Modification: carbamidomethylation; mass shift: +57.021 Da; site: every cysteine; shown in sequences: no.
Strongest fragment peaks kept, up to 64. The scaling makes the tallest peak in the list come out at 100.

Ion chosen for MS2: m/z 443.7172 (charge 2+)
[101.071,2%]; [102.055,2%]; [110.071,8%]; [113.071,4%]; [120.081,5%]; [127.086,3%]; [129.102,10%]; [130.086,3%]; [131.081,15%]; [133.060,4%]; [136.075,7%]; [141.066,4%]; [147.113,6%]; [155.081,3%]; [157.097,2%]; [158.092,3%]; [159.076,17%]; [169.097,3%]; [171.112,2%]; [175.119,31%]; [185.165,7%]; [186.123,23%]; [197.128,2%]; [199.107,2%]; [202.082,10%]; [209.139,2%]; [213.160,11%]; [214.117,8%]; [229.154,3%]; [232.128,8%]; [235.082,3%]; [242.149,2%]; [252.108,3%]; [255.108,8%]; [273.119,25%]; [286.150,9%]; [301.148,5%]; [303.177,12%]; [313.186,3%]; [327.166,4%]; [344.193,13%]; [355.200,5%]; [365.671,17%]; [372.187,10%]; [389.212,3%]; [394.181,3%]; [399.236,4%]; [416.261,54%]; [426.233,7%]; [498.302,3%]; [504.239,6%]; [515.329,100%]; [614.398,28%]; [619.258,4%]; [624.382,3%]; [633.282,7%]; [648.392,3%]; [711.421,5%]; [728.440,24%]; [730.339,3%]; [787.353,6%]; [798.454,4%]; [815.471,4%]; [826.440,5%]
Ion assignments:
mz,ion
175.119,y1
389.212,y3
504.239,y4
633.282,y5
730.339,y6
365.671,y6(2+)
787.353,y7
394.181,y7(2+)
157.097,b2
158.092,y1-17
273.119,y2-17
372.187,y3-17
129.102,a2
102.055,imm(E)
Suggested sequence: VGPEDVDR (prob. 0.99)
PTMs: none | Molecular formula: C36H59N11O15 | Share of listed intensity explained: 21% | Bond coverage: 6 of 7 | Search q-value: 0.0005

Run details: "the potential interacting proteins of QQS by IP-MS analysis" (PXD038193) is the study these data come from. Sample source (organism): Arabidopsis thaliana. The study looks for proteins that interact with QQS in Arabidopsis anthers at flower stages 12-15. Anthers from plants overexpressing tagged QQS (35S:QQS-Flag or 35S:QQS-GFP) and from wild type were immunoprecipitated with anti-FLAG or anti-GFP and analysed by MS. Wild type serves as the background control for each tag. The sample: material: anthers; time: flower stage 12-15; genotype: QQS overexpression (35S:QQS-Flag); extract: anti-FLAG immunoprecipitation. Proteins were digested with trypsin. Fragmentation: HCD; instrument: LTQ.